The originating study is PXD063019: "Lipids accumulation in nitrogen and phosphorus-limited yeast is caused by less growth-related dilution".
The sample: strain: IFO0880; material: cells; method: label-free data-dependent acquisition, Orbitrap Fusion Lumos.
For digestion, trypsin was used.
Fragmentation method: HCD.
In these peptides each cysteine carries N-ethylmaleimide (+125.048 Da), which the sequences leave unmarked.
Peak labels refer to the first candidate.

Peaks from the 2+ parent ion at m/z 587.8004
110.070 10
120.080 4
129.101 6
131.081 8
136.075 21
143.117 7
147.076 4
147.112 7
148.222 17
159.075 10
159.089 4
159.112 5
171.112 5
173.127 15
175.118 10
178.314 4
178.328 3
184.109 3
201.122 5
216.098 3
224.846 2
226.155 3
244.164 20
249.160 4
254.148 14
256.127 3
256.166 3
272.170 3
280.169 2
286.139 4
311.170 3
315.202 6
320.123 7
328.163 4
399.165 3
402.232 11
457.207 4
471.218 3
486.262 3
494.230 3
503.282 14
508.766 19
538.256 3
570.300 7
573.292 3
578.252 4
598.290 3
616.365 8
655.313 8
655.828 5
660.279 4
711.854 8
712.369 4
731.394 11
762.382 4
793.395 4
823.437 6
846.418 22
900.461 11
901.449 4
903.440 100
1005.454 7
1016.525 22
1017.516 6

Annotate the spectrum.
147.112,y1+
244.164,y2+
315.202,y3+
402.232,y4+
503.282,y5+
616.365,y6+
731.394,y7+
846.418,y8+
903.440,y9+
1016.525,y10+
508.766,y10++
159.075,b2+
129.101,y1-H2O+
226.155,y2-H2O+
254.148,b3-H2O+
311.170,b4-H2O+
131.081,a2+
143.117,int. LG-CO
171.112,int. LG
173.127,int. SL-CO
201.122,int. SL
256.127,int. SAP
286.139,int. LGD

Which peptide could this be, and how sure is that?
1) ASLGDDITSAPK - 0.99

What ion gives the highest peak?
That's y9+ at m/z 903.440, in other words the last 9 residues (GDDITSAPK), charge 1+.

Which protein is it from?
DnaJ homolog 1, mitochondrial (RHTO0S_02e11342g, A0A061AHV9, Rhodotorula toruloides), residues 513 to 524; number of other genes with the same peptide: 3.

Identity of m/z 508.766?
For m/z 508.766, the assignment is y10++: the last 10 residues (LGDDITSAPK), charge 2+.